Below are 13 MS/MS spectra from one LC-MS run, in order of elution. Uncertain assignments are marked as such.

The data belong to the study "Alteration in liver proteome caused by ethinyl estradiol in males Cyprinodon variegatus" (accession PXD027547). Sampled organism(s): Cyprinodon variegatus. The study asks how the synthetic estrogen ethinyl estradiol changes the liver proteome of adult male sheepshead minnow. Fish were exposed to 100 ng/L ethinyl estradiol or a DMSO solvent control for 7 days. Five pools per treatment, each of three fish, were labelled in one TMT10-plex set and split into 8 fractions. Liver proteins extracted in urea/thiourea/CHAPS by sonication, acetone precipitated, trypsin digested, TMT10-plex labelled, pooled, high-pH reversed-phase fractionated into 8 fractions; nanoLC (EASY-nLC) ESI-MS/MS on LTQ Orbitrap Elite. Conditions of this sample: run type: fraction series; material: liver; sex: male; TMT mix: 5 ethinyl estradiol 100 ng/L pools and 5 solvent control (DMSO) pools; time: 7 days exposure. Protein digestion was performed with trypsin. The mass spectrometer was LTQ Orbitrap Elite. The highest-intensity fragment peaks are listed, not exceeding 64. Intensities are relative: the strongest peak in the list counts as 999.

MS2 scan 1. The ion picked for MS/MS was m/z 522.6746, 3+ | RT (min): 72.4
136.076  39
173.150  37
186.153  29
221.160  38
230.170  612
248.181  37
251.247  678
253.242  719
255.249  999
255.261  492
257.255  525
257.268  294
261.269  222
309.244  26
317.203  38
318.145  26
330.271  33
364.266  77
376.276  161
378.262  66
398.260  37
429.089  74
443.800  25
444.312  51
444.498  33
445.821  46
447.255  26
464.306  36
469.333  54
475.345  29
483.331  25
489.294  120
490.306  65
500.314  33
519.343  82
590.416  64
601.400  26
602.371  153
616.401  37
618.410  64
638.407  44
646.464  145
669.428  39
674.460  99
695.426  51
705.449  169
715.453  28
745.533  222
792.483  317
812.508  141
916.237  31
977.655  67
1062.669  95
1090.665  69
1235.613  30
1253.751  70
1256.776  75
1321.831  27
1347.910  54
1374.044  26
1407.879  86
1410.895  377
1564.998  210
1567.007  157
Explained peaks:
- 376.276: y1
- 475.345: y2
- 638.407: y3
- 695.426: y4
- 792.483: y5
- 317.203: b1
- 674.460: b2
- 464.306: b5²⁺
- 1090.665: b6
- 378.262: b3-H2O²⁺
- 646.464: a2
- 745.533: a3
- 1062.669: a6
- 1564.998: precursor
- 136.076: imm. Y
- 230.170: cleaved tag
ID: [TMT6plex]-SK[TMT6plex]VPGYVK[TMT6plex] isolated at M+1 98%
Modified residues: a TMT 6/10/11-plex tag on the N-terminus, a TMT 6/10/11-plex tag on K2 and a TMT 6/10/11-plex tag on K8
Monoisotopic mass: 1563.9957 Da
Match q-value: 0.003
Observed mass: 1565.002 Da (M+1 peak)

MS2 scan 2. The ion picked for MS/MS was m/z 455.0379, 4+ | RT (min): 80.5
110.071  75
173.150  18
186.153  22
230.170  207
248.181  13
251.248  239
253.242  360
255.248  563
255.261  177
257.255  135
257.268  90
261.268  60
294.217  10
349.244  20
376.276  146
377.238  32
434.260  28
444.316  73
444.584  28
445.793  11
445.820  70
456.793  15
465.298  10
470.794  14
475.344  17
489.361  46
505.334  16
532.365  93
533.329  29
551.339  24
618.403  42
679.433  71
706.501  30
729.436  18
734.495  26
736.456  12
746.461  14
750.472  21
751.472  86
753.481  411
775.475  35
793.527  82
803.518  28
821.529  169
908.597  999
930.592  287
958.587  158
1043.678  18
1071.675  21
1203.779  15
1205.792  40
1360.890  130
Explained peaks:
- 376.276: y1
- 489.361: y2
- 618.403: y3
- 746.461: y4
- 294.217: b1²⁺
- 734.495: b2
- 821.529: b3
- 958.587: b4
- 1071.675: b5
- 729.436: y4-NH3
- 803.518: b3-H2O
- 470.794: b4-H2O²⁺
- 706.501: a2
- 793.527: a3
- 930.592: a4
- 1043.678: a5
- 110.071: imm. H
- 230.170: cleaved tag
ID: [TMT6plex]-K[TMT6plex]FSHIQELK[TMT6plex] 99%
Modified residues: a TMT 6/10/11-plex tag on the N-terminus, a TMT 6/10/11-plex tag on K1 and a TMT 6/10/11-plex tag on K9
Monoisotopic mass: 1816.1179 Da
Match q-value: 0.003
Observed mass: 1816.122 Da

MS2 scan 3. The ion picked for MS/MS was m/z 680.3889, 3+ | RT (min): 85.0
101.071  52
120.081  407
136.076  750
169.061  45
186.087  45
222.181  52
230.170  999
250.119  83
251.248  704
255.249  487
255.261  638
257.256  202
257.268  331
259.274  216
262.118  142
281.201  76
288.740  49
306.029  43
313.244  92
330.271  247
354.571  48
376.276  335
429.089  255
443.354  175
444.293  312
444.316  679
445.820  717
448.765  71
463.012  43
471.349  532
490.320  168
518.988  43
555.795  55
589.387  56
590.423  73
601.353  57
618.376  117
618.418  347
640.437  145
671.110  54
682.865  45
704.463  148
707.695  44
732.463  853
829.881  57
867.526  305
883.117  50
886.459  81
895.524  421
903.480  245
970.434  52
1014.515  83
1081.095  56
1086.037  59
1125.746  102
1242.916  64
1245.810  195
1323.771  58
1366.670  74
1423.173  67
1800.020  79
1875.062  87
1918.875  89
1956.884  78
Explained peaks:
- 376.276: y1
- 490.320: y2
- 618.376: y3
- 903.480: y6
- 471.349: b2
- 618.418: b3
- 732.463: b4
- 895.524: b5
- 601.353: y3-NH3
- 886.459: y6-NH3
- 1014.515: y7-NH3
- 330.271: a1
- 443.354: a2
- 590.423: a3
- 704.463: a4
- 867.526: a5
- 101.071: imm. Q
- 120.081: imm. F
- 136.076: imm. Y
- 230.170: cleaved tag
ID: K[TMT6plex]LFNYIQGNNQNK[TMT6plex] 95%
Modified residues: a TMT 6/10/11-plex tag on K1 and a TMT 6/10/11-plex tag on K13
Monoisotopic mass: 2038.1366 Da
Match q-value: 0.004
Observed mass: 2038.145 Da

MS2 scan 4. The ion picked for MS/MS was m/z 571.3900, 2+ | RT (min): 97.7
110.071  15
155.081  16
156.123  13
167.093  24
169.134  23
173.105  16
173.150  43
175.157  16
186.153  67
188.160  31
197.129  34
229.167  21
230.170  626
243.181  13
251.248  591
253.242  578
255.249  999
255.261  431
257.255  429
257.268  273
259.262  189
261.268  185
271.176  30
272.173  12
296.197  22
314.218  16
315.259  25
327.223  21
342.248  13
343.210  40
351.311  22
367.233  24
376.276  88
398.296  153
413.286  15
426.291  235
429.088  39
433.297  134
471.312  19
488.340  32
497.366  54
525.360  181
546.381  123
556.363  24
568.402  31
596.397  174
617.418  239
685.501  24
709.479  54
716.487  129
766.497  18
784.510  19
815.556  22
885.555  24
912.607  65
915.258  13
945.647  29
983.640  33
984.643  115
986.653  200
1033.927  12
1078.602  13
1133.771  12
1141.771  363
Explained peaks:
- 376.276: y1
- 433.297: y2
- 546.381: y3
- 617.418: y4
- 716.487: y5
- 815.556: y6
- 327.223: b1
- 426.291: b2
- 525.360: b3
- 596.397: b4
- 709.479: b5
- 766.497: b6
- 398.296: a2
- 497.366: a3
- 568.402: a4
- 1141.771: precursor
- 230.170: cleaved tag
ID: [TMT6plex]-PVVALGK[TMT6plex] 99%
Modified residues: a TMT 6/10/11-plex tag on the N-terminus and a TMT 6/10/11-plex tag on K7
Monoisotopic mass: 1140.7636 Da
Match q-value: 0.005
Observed mass: 1140.765 Da

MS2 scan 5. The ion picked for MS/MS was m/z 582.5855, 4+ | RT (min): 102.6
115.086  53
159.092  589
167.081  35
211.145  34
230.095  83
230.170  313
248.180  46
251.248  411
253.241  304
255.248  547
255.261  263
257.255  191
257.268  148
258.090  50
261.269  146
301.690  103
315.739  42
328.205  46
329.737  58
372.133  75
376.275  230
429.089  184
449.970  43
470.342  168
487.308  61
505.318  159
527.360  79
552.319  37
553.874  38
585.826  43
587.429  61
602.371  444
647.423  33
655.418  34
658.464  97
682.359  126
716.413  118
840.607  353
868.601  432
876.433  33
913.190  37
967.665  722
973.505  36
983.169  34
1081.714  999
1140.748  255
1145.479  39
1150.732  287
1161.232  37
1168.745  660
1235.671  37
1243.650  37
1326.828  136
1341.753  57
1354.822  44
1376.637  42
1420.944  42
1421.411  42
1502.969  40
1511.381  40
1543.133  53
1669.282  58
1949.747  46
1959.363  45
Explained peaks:
- 376.275: y1
- 505.318: y2
- 602.371: y3
- 301.690: y3²⁺
- 716.413: y4
- 973.505: y6
- 587.429: b1
- 658.464: b2
- 329.737: b2²⁺
- 868.601: b4
- 967.665: b5
- 1081.714: b6
- 1168.745: b7
- 1354.822: b8
- 487.308: y2-H2O
- 1150.732: b7-H2O
- 840.607: a4
- 1140.748: a7
- 1326.828: a8
- 211.145: PL internal
- 230.095: PC[Carbamidomethyl]-CO internal
- 258.090: PC[Carbamidomethyl] internal
- 372.133: PC[Carbamidomethyl]N internal
- 159.092: imm. W
- 230.170: cleaved tag
ID: [TMT6plex]-K[TMT6plex]APLVNSWPC[Carbamidomethyl]NPEK[TMT6plex] 99%
Modified residues: a TMT 6/10/11-plex tag on the N-terminus, a TMT 6/10/11-plex tag on K1, carbamidomethylation on C10 and a TMT 6/10/11-plex tag on K14
Monoisotopic mass: 2326.3076 Da
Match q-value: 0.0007
Observed mass: 2326.313 Da

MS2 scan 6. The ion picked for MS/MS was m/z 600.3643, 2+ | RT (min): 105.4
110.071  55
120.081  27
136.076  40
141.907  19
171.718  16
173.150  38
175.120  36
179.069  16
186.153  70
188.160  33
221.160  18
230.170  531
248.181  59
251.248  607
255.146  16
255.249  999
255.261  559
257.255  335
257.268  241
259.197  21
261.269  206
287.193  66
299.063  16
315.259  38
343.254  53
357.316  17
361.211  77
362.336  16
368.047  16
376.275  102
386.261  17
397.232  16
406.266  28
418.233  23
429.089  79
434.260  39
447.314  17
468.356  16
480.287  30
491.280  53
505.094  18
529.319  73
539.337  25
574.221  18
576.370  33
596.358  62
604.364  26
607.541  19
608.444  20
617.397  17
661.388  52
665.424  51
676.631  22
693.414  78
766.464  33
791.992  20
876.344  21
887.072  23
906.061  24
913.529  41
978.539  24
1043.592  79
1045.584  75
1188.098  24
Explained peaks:
- 376.275: y1
- 539.337: y2
- 596.358: y3
- 766.464: y5
- 913.529: y6
- 287.193: b1
- 434.260: b2
- 491.280: b3
- 604.364: b4
- 661.388: b5
- 259.197: a1
- 406.266: a2
- 576.370: a4
- 120.081: imm. F
- 136.076: imm. Y
- 230.170: cleaved tag
ID: [TMT6plex]-GFGLGYK[TMT6plex] 75%
Observed mass: 1198.714 Da

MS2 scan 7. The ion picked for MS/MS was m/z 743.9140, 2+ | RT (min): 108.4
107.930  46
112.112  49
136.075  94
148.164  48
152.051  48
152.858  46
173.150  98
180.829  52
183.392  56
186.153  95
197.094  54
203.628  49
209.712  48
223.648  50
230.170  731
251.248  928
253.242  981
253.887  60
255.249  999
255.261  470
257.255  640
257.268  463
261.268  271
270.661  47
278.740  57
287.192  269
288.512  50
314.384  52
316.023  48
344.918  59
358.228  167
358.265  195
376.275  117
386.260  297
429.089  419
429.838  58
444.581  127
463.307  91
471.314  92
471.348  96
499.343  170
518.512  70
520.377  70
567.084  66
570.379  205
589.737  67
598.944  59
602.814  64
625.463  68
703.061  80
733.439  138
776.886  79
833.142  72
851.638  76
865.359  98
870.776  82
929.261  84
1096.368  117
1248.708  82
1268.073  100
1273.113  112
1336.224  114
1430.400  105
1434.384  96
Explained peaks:
- 376.275: y1
- 463.307: y2
- 287.192: b1
- 386.260: b2
- 499.343: b3
- 570.379: b4
- 733.439: b5
- 358.265: a2
- 471.348: a3
- 136.075: imm. Y
- 230.170: cleaved tag
ID: [TMT6plex]-GVLAYC[Carbamidomethyl]MSK[TMT6plex] 90%
Modified residues: a TMT 6/10/11-plex tag on the N-terminus, carbamidomethylation on C6 and a TMT 6/10/11-plex tag on K9
Monoisotopic mass: 1485.8089 Da
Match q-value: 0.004
Observed mass: 1485.813 Da

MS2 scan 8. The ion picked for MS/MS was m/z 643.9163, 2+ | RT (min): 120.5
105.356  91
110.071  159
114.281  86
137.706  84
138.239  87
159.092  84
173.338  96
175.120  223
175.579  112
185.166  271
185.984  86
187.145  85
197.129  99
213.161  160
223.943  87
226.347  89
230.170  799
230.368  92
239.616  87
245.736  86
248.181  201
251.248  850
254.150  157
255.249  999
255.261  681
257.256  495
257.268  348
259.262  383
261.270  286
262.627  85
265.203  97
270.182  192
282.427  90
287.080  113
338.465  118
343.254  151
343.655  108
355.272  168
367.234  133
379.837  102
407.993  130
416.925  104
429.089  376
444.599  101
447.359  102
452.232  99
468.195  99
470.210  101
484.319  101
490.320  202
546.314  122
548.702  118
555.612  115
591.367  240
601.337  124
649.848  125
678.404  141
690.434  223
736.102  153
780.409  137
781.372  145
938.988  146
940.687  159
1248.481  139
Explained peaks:
- 490.320: y2
- 591.367: y3
- 690.434: y4
- 213.161: b2
- 270.182: b3
- 484.319: b5
- 185.166: a2
- 230.170: cleaved tag
ID: VLGLTLVTNK[TMT6plex] 85%
Modified residues: a TMT 6/10/11-plex tag on K10
Monoisotopic mass: 1285.8172 Da
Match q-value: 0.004
Observed mass: 1285.818 Da

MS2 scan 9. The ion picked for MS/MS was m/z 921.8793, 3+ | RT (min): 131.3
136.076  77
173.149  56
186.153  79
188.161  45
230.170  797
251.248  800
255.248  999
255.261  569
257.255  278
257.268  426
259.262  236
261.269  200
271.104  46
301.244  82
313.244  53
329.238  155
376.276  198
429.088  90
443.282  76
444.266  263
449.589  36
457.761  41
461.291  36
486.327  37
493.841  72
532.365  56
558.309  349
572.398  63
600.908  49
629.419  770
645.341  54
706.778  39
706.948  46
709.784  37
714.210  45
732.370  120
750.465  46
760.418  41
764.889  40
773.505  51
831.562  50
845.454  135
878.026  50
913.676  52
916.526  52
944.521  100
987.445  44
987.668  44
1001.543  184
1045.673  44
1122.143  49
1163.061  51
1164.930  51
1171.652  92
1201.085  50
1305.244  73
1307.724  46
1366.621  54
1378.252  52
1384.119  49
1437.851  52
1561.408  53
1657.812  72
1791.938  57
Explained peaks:
- 376.276: y1
- 532.365: y3
- 629.419: y4
- 493.841: y5²⁺
- 600.908: y7²⁺
- 329.238: b1
- 444.266: b2
- 558.309: b3
- 645.341: b4
- 732.370: b5
- 845.454: b6
- 944.521: b7
- 1001.543: b8
- 1171.652: b10
- 706.948: y9-NH3²⁺
- 301.244: a1
- 916.526: a7
- 572.398: TLK[TMT6plex] internal
- 136.076: imm. Y
- 230.170: cleaved tag
ID: [TMT6plex]-VN[Deamidated]NSSLVGLGYTQTLK[TMT6plex]PGVK[TMT6plex] 70%; [TMT6plex]-VNN[Deamidated]SSLVGLGYTQTLK[TMT6plex]PGVK[TMT6plex] 30%
Observed mass: 2762.616 Da

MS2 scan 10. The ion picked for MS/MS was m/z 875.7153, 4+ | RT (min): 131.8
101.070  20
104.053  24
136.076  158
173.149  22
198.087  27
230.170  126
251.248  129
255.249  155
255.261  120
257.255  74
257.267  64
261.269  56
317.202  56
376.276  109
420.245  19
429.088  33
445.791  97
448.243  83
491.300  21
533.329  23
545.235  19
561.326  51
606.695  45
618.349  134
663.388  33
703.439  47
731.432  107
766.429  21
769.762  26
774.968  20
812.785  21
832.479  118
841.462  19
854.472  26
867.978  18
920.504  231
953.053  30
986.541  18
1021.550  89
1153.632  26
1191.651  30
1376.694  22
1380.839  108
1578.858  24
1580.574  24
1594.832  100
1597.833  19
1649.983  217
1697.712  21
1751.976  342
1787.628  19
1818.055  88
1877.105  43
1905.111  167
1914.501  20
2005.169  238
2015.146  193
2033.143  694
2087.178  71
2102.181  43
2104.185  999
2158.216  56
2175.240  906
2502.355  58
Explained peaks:
- 317.202: b1
- 1380.839: b6
- 774.968: b8²⁺
- 1649.983: b9
- 1818.055: b11
- 606.695: b11³⁺
- 1905.111: b12
- 953.053: b12²⁺
- 2033.143: b13
- 2104.185: b14
- 2175.240: b15
- 1153.632: b16²⁺
- 1376.694: y23-NH3²⁺
- 2015.146: b13-H2O
- 2087.178: b14-NH3
- 2158.216: b15-NH3
- 1877.105: a12
- 2005.169: a13
- 101.070: imm. Q
- 104.053: imm. M
- 136.076: imm. Y
- 230.170: cleaved tag
ID: [TMT6plex]-SK[TMT6plex]GEYK[TMT6plex]PATPASQAAMQSLYTASYVY 90%
Modified residues: a TMT 6/10/11-plex tag on the N-terminus, a TMT 6/10/11-plex tag on K2 and a TMT 6/10/11-plex tag on K6
Monoisotopic mass: 3498.8313 Da
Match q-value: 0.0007
Observed mass: 3498.832 Da

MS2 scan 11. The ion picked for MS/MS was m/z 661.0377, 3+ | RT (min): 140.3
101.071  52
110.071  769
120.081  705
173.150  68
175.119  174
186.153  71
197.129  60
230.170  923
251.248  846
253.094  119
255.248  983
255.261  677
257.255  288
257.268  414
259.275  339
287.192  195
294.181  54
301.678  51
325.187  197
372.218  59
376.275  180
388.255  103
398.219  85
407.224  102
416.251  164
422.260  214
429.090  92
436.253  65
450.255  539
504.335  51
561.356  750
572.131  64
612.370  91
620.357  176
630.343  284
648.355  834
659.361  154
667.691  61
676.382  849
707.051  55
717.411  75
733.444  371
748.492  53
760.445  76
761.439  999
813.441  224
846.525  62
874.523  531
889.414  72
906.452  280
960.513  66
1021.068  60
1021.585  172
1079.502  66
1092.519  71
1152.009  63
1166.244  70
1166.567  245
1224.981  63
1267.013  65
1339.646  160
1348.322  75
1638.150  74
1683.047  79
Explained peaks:
- 376.275: y1
- 504.335: y2
- 561.356: y3
- 676.382: y4
- 813.441: y5
- 407.224: y5²⁺
- 960.513: y6
- 287.192: b1
- 450.255: b2
- 648.355: b4
- 761.439: b5
- 874.523: b6
- 1021.585: b7
- 659.361: y4-NH3
- 630.343: b4-H2O
- 422.260: a2
- 620.357: a4
- 733.444: a5
- 846.525: a6
- 253.094: HN[Deamidated] internal
- 101.071: imm. Q
- 110.071: imm. H
- 120.081: imm. F
- 230.170: cleaved tag
ID: [TMT6plex]-GYPTLLFFHN[Deamidated]GQK[TMT6plex] 99%
Modified residues: a TMT 6/10/11-plex tag on the N-terminus, deamidation on N10 and a TMT 6/10/11-plex tag on K13
Monoisotopic mass: 1980.0875 Da
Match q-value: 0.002
Observed mass: 1980.091 Da

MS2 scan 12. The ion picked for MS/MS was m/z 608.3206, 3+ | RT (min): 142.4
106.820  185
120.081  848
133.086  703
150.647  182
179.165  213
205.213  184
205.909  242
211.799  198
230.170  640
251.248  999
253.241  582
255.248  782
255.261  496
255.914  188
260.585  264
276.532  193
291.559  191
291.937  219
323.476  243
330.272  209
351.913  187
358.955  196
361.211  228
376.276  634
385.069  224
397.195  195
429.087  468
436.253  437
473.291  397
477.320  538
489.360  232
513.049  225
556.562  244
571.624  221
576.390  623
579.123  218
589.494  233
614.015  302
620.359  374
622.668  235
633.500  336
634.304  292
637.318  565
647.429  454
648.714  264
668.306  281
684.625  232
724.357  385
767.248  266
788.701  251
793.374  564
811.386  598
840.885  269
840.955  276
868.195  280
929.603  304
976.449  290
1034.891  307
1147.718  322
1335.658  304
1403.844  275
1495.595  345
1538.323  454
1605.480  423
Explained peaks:
- 376.276: y1
- 477.320: y2
- 576.390: y3
- 647.429: y4
- 361.211: b1
- 637.318: b3
- 724.357: b4
- 811.386: b5
- 793.374: b5-H2O
- 120.081: imm. F
- 230.170: cleaved tag
ID: [TMT6plex]-MFESSFSMAVTK[TMT6plex] 99%
Modified residues: a TMT 6/10/11-plex tag on the N-terminus and a TMT 6/10/11-plex tag on K12
Monoisotopic mass: 1821.9411 Da
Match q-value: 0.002
Observed mass: 1821.940 Da

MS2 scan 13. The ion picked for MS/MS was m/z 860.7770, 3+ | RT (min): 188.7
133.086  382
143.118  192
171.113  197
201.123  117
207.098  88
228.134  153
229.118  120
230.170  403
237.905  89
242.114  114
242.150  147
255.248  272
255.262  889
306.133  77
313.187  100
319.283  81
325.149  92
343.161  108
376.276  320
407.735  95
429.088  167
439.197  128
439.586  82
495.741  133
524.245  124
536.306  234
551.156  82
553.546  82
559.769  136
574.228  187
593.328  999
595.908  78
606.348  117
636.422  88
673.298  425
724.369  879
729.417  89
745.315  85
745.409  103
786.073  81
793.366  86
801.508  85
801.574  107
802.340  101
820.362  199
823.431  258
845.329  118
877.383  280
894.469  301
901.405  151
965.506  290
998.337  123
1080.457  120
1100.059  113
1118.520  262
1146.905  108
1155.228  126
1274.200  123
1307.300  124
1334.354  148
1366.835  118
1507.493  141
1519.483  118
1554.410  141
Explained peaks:
- 376.276: y1
- 536.306: y2
- 593.328: y3
- 724.369: y4
- 823.431: y5
- 894.469: y6
- 965.506: y7
- 229.118: b2
- 802.340: b8
- 901.405: b9
- 201.123: a2
- 228.134: GLG internal
- 242.114: PGS internal
- 242.150: LGA internal
- 313.187: GLAA internal
- 343.161: PGST internal
- 574.228: PGSTC[Carbamidomethyl]A internal
- 230.170: cleaved tag
ID: VEPGSTC[Carbamidomethyl]AVFGLGAVGLAAVMGC[Carbamidomethyl]K[TMT6plex] 90%
Modified residues: carbamidomethylation on C7, carbamidomethylation on C23 and a TMT 6/10/11-plex tag on K24
Monoisotopic mass: 2579.3113 Da
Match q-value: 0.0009
Observed mass: 2579.309 Da